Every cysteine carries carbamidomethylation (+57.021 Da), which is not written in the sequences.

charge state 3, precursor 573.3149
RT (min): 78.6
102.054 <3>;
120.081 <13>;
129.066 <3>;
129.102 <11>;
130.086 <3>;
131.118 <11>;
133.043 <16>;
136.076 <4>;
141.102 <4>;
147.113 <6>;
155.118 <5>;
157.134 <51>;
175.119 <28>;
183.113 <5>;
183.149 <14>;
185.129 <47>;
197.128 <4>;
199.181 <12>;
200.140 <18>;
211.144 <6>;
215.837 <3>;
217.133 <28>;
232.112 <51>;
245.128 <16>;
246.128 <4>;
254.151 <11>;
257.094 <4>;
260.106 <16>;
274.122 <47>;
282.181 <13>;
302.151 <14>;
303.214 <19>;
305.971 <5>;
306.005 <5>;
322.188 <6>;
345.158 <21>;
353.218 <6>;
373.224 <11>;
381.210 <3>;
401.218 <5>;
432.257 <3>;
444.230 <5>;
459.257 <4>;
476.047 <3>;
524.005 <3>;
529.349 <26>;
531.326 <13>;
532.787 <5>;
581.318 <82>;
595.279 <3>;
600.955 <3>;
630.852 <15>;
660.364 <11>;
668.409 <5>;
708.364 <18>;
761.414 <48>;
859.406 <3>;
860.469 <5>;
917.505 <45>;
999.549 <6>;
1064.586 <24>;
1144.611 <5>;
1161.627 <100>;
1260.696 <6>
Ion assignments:
  102.054 immonium E
  120.081 immonium F
  133.043 immonium C(cam)
  157.134 a2
  175.119 y1
  185.129 b2
  197.128 int VP
  217.133 int PF-CO
  232.112 int CV-CO
  245.128 int PF
  246.128 int IC-CO
  260.106 int CV
  274.122 int IC
  302.151 int PFG
  303.214 y2
  345.158 int AIC
  381.210 y6^2+
  401.218 int VPFG
  432.257 y3
  444.230 int AICV
  459.257 y8^2+
  531.326 y4
  532.787 y9^2+
  581.318 y10^2+
  630.852 y11^2+
  660.364 y5
  761.414 y6
  917.505 y8
  1144.611 y10-NH3
  1161.627 y10
  1260.696 y11
Peptide call: IAICVPFGVTEVEKR, confident
Modified residues: only the fixed ones
Calculated monoisotopic mass: 1716.9233 Da
Error: -0.2 ppm
Share of listed intensity explained: 73%
Backbone bonds with an ion: 11 of 14
Protein: Cell shape-determining protein MreB (mreB2, Q18B05)
Measured neutral mass: 1716.923 Da
Stretches of unproven order: I1-A2, I3-C4, G8-V9

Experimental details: In terms of species, the sample is from Clostridioides difficile 630. Experimental condition: strain: 630; material: spores; extract: total spore proteins, urea 8 M. Peptides were produced with trypsin as the protease. The peptide ions were fragmented by HCD; the mass spectrometer was Q Exactive HF.